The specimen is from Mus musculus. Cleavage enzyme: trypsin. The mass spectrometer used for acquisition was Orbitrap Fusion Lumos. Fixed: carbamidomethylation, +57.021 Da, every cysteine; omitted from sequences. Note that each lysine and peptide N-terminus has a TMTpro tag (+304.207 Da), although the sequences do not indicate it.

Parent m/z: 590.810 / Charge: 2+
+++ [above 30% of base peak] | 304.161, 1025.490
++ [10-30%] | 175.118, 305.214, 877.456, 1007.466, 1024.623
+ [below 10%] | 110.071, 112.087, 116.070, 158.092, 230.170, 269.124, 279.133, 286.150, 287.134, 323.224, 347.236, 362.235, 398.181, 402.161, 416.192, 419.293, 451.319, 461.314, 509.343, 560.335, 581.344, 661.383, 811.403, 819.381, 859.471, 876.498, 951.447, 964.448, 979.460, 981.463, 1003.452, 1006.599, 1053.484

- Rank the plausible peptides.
  GPTTTDER
Confidence in the match: 99%

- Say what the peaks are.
  304.161	y(2)
175.118	y(1)
877.456	b(6)
305.214	whole tag
362.235	b(1)
287.134	y(2)-NH3
286.150	y(2)-H2O
158.092	y(1)-NH3
560.335	b(3)
819.381	y(7)
661.383	b(4)
402.161	y(3)-NH3
112.087	imm R-NH3